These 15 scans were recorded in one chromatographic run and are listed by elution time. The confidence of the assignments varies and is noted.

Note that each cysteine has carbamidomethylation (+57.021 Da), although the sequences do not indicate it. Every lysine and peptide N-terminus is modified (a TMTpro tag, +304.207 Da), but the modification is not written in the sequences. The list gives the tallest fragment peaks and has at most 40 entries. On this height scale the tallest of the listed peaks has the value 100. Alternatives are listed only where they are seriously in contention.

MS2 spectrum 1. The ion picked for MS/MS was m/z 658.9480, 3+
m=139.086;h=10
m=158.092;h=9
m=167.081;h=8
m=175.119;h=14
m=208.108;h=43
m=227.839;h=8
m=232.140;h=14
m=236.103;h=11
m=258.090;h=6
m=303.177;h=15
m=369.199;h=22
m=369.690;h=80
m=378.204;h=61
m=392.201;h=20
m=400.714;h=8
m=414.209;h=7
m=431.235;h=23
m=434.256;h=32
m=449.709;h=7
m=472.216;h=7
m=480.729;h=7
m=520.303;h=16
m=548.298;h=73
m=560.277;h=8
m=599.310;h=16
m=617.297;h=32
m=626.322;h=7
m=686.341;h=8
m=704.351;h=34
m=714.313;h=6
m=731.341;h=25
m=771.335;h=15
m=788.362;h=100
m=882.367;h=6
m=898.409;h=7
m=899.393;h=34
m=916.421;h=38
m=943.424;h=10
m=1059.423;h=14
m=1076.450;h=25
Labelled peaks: {"175.119": "y1", "232.140": "y2", "303.177": "y3", "431.235": "y4", "560.277": "y5", "617.297": "y6", "731.341": "y7", "788.362": "y8", "916.421": "y9", "1076.450": "y10", "434.256": "b1", "548.298": "b2", "158.092": "y1-NH3", "414.209": "y4-NH3", "714.313": "y7-NH3", "771.335": "y8-NH3", "898.409": "y9-H2O", "449.709": "y9-H2O++", "704.351": "b4-H3PO4", "520.303": "a2", "258.090": "internal PC"}
Candidate peptides: {"ENSS[+79.9663]PCQGNGEQAGR": 0.70, "ENS[+79.9663]SPCQGNGEQAGR": 0.30}
These differ only in where the modification sits.
Protein match: BEN domain-containing protein 3 (BEND3, Q5T5X7)
Precursor neutral mass: 1973.822 Da

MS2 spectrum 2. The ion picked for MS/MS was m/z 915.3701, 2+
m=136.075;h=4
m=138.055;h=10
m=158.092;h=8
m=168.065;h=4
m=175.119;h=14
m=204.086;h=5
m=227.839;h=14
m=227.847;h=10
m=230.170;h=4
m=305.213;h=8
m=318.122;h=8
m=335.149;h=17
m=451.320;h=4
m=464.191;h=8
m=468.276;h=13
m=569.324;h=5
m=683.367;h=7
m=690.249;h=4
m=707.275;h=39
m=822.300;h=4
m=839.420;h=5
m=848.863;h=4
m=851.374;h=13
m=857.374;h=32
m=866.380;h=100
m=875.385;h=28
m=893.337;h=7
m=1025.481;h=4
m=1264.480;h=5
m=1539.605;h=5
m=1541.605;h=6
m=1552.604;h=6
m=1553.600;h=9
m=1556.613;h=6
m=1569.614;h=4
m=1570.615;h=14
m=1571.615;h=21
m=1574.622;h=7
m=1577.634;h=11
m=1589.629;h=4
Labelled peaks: {"175.119": "y1", "335.149": "y2", "464.191": "y3", "707.275": "y5", "822.300": "y6", "893.337": "y7", "468.276": "b1", "569.324": "b2", "683.367": "b3", "158.092": "y1-NH3", "318.122": "y2-NH3", "690.249": "y5-NH3", "1264.480": "y11-H3PO4", "839.420": "b5-H3PO4", "1025.481": "b7-H3PO4", "866.380": "precursor-H3PO4++", "136.075": "immonium Y", "305.213": "cleaved tag"}
Candidate peptides: {"YTNSS[+79.9663]ADNEECR": 0.60, "YTNS[+79.9663]SADNEECR": 0.35}
These differ only in where the modification sits.
Protein match: Teneurin-3 (TENM3, Q9P273)
Precursor neutral mass: 1828.726 Da

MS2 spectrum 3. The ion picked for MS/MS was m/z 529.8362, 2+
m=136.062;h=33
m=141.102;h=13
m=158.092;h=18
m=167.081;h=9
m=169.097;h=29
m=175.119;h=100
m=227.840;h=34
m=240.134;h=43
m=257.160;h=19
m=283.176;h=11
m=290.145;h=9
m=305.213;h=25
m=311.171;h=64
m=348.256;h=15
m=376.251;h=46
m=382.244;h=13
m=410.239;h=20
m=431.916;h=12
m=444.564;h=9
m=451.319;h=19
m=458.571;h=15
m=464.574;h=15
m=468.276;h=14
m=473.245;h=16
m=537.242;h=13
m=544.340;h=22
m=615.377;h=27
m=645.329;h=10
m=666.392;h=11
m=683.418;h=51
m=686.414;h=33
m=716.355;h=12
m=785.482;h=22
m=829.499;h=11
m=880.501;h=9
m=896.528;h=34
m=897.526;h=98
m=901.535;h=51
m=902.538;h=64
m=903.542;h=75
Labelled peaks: {"175.119": "y1", "683.418": "y7", "376.251": "b1", "544.340": "b3", "615.377": "b4", "686.414": "b5", "785.482": "b6", "158.092": "y1-NH3", "257.160": "y2-NH3", "666.392": "y7-NH3", "348.256": "a1", "240.134": "internal PAA", "311.171": "internal PAAA", "410.239": "internal PAAAV", "305.213": "cleaved tag"}
Candidate peptides: {"APAAAVVR": 0.99}
Molecular formula: C41[13C]7H84N12[15N]2O12
Precursor mass error: +0.9 ppm
Explained intensity: 45%
Cleavages seen: 6 of 7
Protein match: ATP-dependent RNA helicase DHX29 (DHX29, Q7Z478)
Precursor neutral mass: 1057.658 Da
Residues whose order the peaks leave open: P2-A3

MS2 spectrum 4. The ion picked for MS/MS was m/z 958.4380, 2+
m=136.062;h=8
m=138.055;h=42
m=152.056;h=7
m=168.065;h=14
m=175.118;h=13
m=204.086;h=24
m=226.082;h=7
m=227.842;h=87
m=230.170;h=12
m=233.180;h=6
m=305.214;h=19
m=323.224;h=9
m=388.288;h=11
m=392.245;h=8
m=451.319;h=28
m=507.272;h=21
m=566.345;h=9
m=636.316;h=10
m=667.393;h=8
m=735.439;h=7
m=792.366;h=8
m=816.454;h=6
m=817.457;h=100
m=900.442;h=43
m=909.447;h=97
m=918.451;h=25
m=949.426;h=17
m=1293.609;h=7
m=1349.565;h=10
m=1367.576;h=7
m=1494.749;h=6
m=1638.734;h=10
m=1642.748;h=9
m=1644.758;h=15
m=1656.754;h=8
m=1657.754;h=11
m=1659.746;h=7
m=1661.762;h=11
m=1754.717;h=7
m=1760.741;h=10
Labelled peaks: {"451.319": "y1", "566.345": "y2", "667.393": "y3", "392.245": "b1", "507.272": "b2", "636.316": "b3", "792.366": "b5-H3PO4", "1367.576": "b10-H3PO4", "909.447": "precursor-H3PO4++", "949.426": "precursor-H2O++", "305.214": "cleaved tag"}
Candidate peptides: {"SDES[+79.9663]STEETDK": 0.55, "SDESS[+79.9663]TEETDK": 0.35, "SDESST[+79.9663]EETDK": 0.05}
These differ only in where the modification sits.
Protein match: THO complex subunit 2 (THOC2, Q8NI27)
Precursor neutral mass: 1914.861 Da

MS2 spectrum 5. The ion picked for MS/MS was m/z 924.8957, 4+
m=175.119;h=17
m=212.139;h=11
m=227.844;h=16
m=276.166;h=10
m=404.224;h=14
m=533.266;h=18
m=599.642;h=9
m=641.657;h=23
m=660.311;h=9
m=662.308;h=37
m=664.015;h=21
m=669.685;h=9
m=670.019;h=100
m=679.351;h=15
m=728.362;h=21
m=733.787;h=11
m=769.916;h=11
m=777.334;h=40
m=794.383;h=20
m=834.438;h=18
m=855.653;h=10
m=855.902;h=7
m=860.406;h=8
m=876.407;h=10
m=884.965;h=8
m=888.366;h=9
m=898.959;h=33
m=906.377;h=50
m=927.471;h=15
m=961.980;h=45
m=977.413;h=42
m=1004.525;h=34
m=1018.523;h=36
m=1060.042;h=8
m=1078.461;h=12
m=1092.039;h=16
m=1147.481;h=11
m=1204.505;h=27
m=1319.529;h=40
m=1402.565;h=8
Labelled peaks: {"175.119": "y1", "276.166": "y2", "404.224": "y3", "533.266": "y4", "662.308": "y5", "777.334": "y6", "906.377": "y7", "977.413": "y8", "1078.461": "y9", "769.916": "b7++", "834.438": "b8++", "898.959": "b9++", "599.642": "b9+++", "927.471": "b10++", "888.366": "y7-H2O", "1147.481": "y10-H3PO4", "1204.505": "y11-H3PO4", "961.980": "b11-H3PO4++", "1018.523": "b12-H3PO4++", "1092.039": "b13-H3PO4++"}
Candidate peptides: {"KREEEEEEEGS[+79.9663]IM[+15.9949]NGS[+79.9663]TAEDEEQTR": 0.98}
Molecular formula: C129[13C]14H234N36[15N]4O67P2S
Precursor mass error: -3.9 ppm
Explained intensity: 55%
Cleavages seen: 13 of 24
Protein match: Nexilin (NEXN, Q0ZGT2)
Precursor neutral mass: 3695.554 Da
Residues whose order the peaks leave open: K1-E7, S11-S16

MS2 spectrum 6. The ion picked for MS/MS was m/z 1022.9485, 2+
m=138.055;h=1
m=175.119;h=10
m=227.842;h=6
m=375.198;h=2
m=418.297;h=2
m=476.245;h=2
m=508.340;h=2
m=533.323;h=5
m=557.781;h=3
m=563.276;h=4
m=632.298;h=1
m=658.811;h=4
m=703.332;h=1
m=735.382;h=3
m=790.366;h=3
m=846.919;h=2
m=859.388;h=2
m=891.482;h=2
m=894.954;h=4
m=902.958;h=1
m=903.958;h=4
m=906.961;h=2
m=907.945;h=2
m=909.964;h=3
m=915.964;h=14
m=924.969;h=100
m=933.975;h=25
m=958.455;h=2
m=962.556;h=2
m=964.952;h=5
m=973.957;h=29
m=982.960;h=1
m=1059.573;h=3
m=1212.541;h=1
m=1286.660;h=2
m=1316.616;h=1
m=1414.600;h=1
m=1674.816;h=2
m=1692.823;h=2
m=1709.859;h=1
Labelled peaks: {"175.119": "y1", "375.198": "y3", "476.245": "y4", "563.276": "y5", "418.297": "b1", "533.323": "b2", "735.382": "b4", "891.482": "b5", "632.298": "y6-H3PO4", "703.332": "y7-H3PO4", "790.366": "y8-H3PO4", "1212.541": "y11-H3PO4", "1414.600": "y13-H3PO4", "1059.573": "b7-H3PO4", "973.957": "precursor-H3PO4++"}
Candidate peptides: {"LDSDRVS[+79.9663]SAS[+79.9663]STAER": 0.85, "LDSDRVS[+79.9663]SASS[+79.9663]TAER": 0.05}
These differ only in where the modification sits.
Molecular formula: C69[13C]7H132N22[15N]2O37P2
Precursor mass error: -0.6 ppm
Explained intensity: 26%
Cleavages seen: 8 of 14
Protein match: Afadin (AFDN, P55196)
Precursor neutral mass: 2043.882 Da
Residues whose order the peaks leave open: S3-D4, V6-S10, A13-E14

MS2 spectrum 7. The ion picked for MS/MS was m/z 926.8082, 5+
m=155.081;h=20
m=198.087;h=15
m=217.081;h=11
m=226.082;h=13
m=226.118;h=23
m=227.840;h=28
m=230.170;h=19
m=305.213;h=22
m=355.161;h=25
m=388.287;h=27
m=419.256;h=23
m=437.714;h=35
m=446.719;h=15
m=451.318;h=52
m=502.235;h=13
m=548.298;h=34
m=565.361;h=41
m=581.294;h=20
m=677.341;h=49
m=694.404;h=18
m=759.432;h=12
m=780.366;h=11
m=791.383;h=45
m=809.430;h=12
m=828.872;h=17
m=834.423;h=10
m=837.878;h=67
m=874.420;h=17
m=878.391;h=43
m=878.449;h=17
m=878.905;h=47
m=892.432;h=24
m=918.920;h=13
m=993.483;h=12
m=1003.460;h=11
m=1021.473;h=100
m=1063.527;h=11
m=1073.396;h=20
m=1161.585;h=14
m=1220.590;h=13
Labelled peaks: {"451.318": "y1", "565.361": "y2", "694.404": "y3", "809.430": "y4", "419.256": "b1", "548.298": "b2", "677.341": "b3", "791.383": "b4", "892.432": "b5", "1021.473": "b6", "878.449": "y5-H3PO4", "1063.527": "y7-H3PO4", "874.420": "b5-H2O", "1003.460": "b6-H2O", "993.483": "a6", "155.081": "internal PG", "217.081": "internal ES", "226.118": "internal PGA", "355.161": "internal EPGA", "759.432": "internal DPNK", "305.213": "cleaved tag"}
Candidate peptides: {"NEENTEPGAESSENADDPNKDTSENADGQS[+79.9663]DENK": 0.85, "other": 0.15}
Molecular formula: C163[13C]21H289N46[15N]6O84P
Precursor mass error: -3.4 ppm
Explained intensity: 57%
Cleavages seen: 10 of 33
Protein match: Matrin-3 (MATR3, P43243)
Precursor neutral mass: 4629.005 Da
Residues whose order the peaks leave open: P7-S30

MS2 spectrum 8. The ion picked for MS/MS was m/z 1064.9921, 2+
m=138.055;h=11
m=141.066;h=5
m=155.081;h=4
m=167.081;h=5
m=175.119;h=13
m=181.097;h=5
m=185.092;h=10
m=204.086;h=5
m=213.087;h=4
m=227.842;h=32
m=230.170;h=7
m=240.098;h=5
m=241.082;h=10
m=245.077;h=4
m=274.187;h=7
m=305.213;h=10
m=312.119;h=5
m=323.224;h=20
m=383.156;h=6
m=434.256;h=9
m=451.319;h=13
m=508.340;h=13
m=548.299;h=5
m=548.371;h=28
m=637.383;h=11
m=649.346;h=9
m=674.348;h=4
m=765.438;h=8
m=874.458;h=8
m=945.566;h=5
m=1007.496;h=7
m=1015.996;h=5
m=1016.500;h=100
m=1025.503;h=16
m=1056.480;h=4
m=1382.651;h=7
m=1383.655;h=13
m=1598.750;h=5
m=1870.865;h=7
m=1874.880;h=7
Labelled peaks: {"175.119": "y1", "274.187": "y2", "1016.500": "y8", "434.256": "b1", "548.299": "b2", "649.346": "b3", "1382.651": "y12-H3PO4", "1015.996": "precursor-H3PO4++", "1056.480": "precursor-NH3++", "305.213": "cleaved tag"}
Candidate peptides: {"ENTPS[+79.9663]EANLQEEEVR": 0.90}
Molecular formula: C78[13C]7H139N22[15N]2O37P
Precursor mass error: +2.4 ppm
Explained intensity: 37%
Cleavages seen: 6 of 14
Protein match: RNA-binding protein with multiple splicing (RBPMS, Q93062)
Precursor neutral mass: 2127.970 Da
Residues whose order the peaks leave open: P4-A7, N8-E13

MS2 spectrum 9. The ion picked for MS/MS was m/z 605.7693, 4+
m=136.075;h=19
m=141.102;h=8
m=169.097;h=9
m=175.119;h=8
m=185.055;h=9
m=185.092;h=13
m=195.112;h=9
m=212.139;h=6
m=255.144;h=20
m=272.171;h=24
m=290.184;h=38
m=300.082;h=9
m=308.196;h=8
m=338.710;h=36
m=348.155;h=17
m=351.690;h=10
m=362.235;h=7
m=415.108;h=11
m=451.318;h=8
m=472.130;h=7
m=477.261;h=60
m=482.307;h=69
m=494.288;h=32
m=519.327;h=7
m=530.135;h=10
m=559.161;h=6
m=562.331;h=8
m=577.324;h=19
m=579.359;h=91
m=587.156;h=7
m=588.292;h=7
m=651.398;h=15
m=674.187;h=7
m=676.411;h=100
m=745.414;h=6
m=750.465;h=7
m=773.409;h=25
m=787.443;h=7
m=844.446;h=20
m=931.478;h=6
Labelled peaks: {"175.119": "y1", "272.171": "y2", "482.307": "y4", "579.359": "y5", "290.184": "y5++", "676.411": "y6", "338.710": "y6++", "362.235": "b1", "477.261": "b2", "773.409": "b5", "844.446": "b6", "931.478": "b7", "255.144": "y2-NH3", "562.331": "y5-NH3", "787.443": "y7-H2O", "588.292": "b3-NH3", "577.324": "a3", "745.414": "a5", "141.102": "internal PA-CO", "169.097": "internal PA", "195.112": "internal PP", "308.196": "internal PPL"}
Candidate peptides: {"GDQPAASGDS[+79.9663]DDDEPPPLPR": 0.85, "GDQPAAS[+79.9663]GDSDDDEPPPLPR": 0.10}
These differ only in where the modification sits.
Molecular formula: C91[13C]7H152N25[15N]2O42P
Precursor mass error: -0.8 ppm
Explained intensity: 75%
Cleavages seen: 10 of 19
Protein match: Membrane-associated progesterone receptor component 1 (PGRMC1, O00264)
Precursor neutral mass: 2419.048 Da
Residues whose order the peaks leave open: Q3-A5, G8-E14, P17-L18

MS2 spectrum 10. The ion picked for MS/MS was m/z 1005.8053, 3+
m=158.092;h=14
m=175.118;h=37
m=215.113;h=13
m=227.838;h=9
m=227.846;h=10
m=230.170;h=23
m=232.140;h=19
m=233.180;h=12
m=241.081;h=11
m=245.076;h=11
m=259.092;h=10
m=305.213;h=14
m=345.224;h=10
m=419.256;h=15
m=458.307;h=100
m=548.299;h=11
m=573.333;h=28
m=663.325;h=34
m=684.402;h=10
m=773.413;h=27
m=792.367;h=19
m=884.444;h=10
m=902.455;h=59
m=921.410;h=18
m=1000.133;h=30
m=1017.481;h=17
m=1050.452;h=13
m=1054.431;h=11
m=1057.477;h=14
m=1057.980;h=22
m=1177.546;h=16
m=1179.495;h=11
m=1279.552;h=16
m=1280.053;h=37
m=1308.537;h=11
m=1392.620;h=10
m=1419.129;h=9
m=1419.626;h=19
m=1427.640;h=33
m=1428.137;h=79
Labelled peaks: {"175.118": "y1", "232.140": "y2", "345.224": "y3", "458.307": "y4", "573.333": "y5", "773.413": "y7", "902.455": "y8", "1017.481": "y9", "419.256": "b1", "548.299": "b2", "663.325": "b3", "792.367": "b4", "921.410": "b5", "1050.452": "b6", "1179.495": "b7", "1308.537": "b8", "1057.477": "b12++", "1279.552": "b16++", "158.092": "y1-NH3", "215.113": "y2-NH3", "884.444": "y8-H2O", "1000.133": "precursor-NH3+++", "241.081": "internal EE-H2O", "245.076": "internal ED", "259.092": "internal EE", "305.213": "cleaved tag", "1057.980": "b12++ iso1", "1280.053": "b16++ iso1"}
Candidate peptides: {"NEDEEEEEEEKDEAEDLLGR": 0.99}
Molecular formula: C111[13C]14H197N27[15N]4O54
Precursor mass error: -1.1 ppm
Explained intensity: 72%
Cleavages seen: 16 of 19
Protein match: FACT complex subunit SPT16 (SUPT16H, Q9Y5B9)
Precursor neutral mass: 3014.394 Da
Residues whose order the peaks leave open: E9-K11, A14-E15

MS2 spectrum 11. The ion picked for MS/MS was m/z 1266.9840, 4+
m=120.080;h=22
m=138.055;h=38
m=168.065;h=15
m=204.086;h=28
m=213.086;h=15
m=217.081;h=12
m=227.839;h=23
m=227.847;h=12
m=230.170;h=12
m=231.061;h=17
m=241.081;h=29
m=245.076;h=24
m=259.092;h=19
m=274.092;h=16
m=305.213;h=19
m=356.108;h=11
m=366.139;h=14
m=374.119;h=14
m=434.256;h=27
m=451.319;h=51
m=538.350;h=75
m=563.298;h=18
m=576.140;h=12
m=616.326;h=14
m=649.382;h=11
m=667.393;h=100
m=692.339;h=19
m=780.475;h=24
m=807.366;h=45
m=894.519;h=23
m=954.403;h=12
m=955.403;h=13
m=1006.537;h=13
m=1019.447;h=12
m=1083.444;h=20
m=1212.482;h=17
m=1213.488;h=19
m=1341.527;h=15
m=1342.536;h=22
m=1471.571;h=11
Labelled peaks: {"451.319": "y1", "538.350": "y2", "667.393": "y3", "780.475": "y4", "894.519": "y5", "434.256": "b1", "563.298": "b2", "692.339": "b3", "807.366": "b4", "954.403": "b5", "1083.444": "b6", "1212.482": "b7", "1341.527": "b8", "649.382": "y3-H2O", "1006.537": "y6-NH3", "1019.447": "b6-CH4SO", "217.081": "internal ES", "231.061": "internal DD", "241.081": "internal EE-H2O", "245.076": "internal ED", "259.092": "internal EE", "356.108": "internal EED-H2O", "374.119": "internal EED", "120.080": "immonium F", "305.213": "cleaved tag", "955.403": "b5 iso1", "1213.488": "b7 iso1", "1342.536": "b8 iso1"}
Candidate peptides: {"EEEDM[+15.9949]EEEENDDDDDDDDEEDGVFDDEDEEEENIESK": 0.90}
Molecular formula: C187[13C]14H292N42[15N]4O104S
Precursor mass error: +0.4 ppm
Explained intensity: 77%
Cleavages seen: 13 of 36
Protein match: RNA-binding protein 28 (RBM28, Q9NW13)
Precursor neutral mass: 5063.907 Da
Residues whose order the peaks leave open: E9-E32

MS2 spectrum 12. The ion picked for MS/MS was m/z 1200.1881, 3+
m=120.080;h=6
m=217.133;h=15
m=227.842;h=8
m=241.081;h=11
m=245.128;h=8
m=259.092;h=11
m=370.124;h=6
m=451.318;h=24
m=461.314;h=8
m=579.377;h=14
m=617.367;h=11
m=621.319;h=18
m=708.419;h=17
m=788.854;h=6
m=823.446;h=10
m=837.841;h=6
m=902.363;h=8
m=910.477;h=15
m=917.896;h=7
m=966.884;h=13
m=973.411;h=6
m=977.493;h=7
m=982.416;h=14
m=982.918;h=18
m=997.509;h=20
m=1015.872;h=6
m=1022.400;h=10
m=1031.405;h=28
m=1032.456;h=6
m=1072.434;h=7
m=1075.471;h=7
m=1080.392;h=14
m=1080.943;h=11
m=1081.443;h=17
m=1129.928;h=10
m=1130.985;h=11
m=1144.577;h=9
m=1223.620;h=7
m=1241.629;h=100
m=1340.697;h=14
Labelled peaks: {"451.318": "y1", "579.377": "y2", "708.419": "y3", "823.446": "y4", "910.477": "y5", "997.509": "y6", "1144.577": "y7", "1241.629": "y8", "621.319": "y8++", "1340.697": "y9", "461.314": "b1", "1075.471": "b7", "1015.872": "b14++", "1080.392": "b15++", "1129.928": "b16++", "1223.620": "y8-H2O", "617.367": "b3-H3PO4", "977.493": "b7-H3PO4", "837.841": "b12-H3PO4++", "902.363": "b13-H3PO4++", "966.884": "b14-H3PO4++", "1031.405": "b15-H3PO4++", "1080.943": "b16-H3PO4++", "217.133": "internal PF-CO", "241.081": "internal EE-H2O", "245.128": "internal PF", "259.092": "internal EE", "120.080": "immonium F", "1081.443": "b16-H3PO4++ iso1"}
Candidate peptides: {"RSS[+79.9663]TSGDT[+79.9663]EEEEEEEVVPFSSDEQK": 0.40, "RS[+79.9663]STSGDT[+79.9663]EEEEEEEVVPFSSDEQK": 0.30, "RSSTS[+79.9663]GDT[+79.9663]EEEEEEEVVPFSSDEQK": 0.15, "RSST[+79.9663]SGDT[+79.9663]EEEEEEEVVPFSSDEQK": 0.10}
These differ only in where the modification sits.
Protein match: Zinc finger protein 185 (ZNF185, O15231)
Precursor neutral mass: 3597.542 Da

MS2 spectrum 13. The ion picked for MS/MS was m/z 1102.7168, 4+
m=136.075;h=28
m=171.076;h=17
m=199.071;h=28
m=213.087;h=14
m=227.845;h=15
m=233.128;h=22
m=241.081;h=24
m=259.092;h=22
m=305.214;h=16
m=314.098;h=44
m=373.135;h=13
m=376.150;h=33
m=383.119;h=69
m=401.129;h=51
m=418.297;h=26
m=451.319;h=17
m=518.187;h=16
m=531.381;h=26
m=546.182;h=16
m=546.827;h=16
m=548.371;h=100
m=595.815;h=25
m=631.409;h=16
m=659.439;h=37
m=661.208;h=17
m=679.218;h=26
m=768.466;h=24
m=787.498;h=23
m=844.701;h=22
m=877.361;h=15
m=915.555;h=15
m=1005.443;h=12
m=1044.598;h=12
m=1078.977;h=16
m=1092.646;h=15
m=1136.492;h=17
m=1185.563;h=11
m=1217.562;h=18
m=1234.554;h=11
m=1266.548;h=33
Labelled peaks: {"451.319": "y1", "418.297": "b1", "531.381": "b2", "659.439": "b3", "787.498": "b4", "915.555": "b5", "1044.598": "b6", "1185.563": "y7-H2O", "305.214": "cleaved tag"}
Candidate peptides: {"LLQQQEEEEACLEEEEEEEDS[+79.9663]DEEDQRS[+79.9663]GK": 0.60, "other": 0.40}
Precursor neutral mass: 4406.838 Da

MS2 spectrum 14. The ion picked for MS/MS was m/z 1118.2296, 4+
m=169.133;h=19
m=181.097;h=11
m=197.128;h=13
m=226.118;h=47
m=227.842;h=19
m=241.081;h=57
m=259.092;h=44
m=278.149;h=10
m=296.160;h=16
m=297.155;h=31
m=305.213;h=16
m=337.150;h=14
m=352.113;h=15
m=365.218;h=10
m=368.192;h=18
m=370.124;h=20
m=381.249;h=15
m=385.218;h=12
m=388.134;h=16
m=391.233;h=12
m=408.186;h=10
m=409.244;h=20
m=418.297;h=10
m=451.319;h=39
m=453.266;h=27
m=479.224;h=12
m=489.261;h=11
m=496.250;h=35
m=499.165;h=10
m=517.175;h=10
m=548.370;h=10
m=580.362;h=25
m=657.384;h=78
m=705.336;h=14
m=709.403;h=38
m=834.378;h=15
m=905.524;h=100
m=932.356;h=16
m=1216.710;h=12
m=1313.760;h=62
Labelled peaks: {"451.319": "y1", "580.362": "y2", "709.403": "y3", "905.524": "y5", "453.266": "y5++", "1216.710": "y8", "1313.760": "y9", "657.384": "y9++", "932.356": "b5", "489.261": "b2-H2O", "705.336": "b4-H3PO4", "834.378": "b5-H3PO4", "169.133": "internal PV-CO", "197.128": "internal PV", "226.118": "internal QP", "241.081": "internal EE-H2O", "259.092": "internal EE", "278.149": "internal PPT-H2O", "296.160": "internal PPT", "297.155": "internal PQA", "368.192": "internal PQAA", "370.124": "internal EEE-H2O", "388.134": "internal EEE", "409.244": "internal PPTL", "496.250": "internal PQAAQ", "517.175": "internal EEEE", "305.213": "cleaved tag"}
Candidate peptides: {"SDS[+79.9663]EES[+79.9663]GSEEEEEEEEEEQPQAAQPPTLPVEEK": 0.25, "SDS[+79.9663]EESGS[+79.9663]EEEEEEEEEEQPQAAQPPTLPVEEK": 0.20, "S[+79.9663]DSEES[+79.9663]GSEEEEEEEEEEQPQAAQPPTLPVEEK": 0.20, "S[+79.9663]DSEESGS[+79.9663]EEEEEEEEEEQPQAAQPPTLPVEEK": 0.20}
These differ only in where the modification sits.
Protein match: SWI/SNF-related matrix-associated actin-dependent regulator of chromatin subfamily A member 4 (SMARCA4, P51532)
Precursor neutral mass: 4468.889 Da

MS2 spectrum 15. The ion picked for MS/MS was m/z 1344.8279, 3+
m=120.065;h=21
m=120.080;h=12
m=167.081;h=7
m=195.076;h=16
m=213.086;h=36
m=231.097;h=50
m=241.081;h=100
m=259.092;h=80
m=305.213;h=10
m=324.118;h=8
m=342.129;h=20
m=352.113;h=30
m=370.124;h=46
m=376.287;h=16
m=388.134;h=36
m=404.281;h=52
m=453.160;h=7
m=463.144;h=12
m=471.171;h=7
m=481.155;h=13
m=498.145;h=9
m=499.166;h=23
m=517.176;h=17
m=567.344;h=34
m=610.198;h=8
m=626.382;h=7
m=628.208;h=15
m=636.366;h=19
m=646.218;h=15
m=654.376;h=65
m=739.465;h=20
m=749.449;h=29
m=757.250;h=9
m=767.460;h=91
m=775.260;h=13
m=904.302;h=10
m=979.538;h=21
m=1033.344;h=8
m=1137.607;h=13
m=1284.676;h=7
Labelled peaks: {"120.065": "y1", "404.281": "b1", "567.344": "b2", "654.376": "b3", "767.460": "b4", "979.538": "b6", "1137.607": "b8", "1284.676": "b9", "231.097": "y2-H2O", "636.366": "b3-H2O", "749.449": "b4-H2O", "376.287": "a1", "626.382": "a3", "739.465": "a4", "213.086": "internal PD", "241.081": "internal EE-H2O", "259.092": "internal EE", "370.124": "internal EEE-H2O", "388.134": "internal EEE", "517.176": "internal EEEE", "120.080": "immonium F", "305.213": "cleaved tag"}
Candidate peptides: {"VYSLPDGTFS[+79.9663]S[+79.9663]DEDEEEEEEEEEEEEEEET": 0.55, "VYSLPDGTFSS[+79.9663]DEDEEEEEEEEEEEEEEET[+79.9663]": 0.15, "VYSLPDGTFS[+79.9663]SDEDEEEEEEEEEEEEEEET[+79.9663]": 0.15}
These differ only in where the modification sits.
Protein match: Eukaryotic translation initiation factor 3 subunit D (EIF3D, O15371)
Precursor neutral mass: 4031.462 Da

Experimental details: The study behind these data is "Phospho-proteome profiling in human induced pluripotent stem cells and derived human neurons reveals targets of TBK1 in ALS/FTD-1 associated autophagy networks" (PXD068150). Sample source (organism): Homo sapiens. Sample details: method: TMTpro 18-plex, Orbitrap HCD MS2. Proteolytic enzyme: trypsin. MS/MS fragmentation: HCD.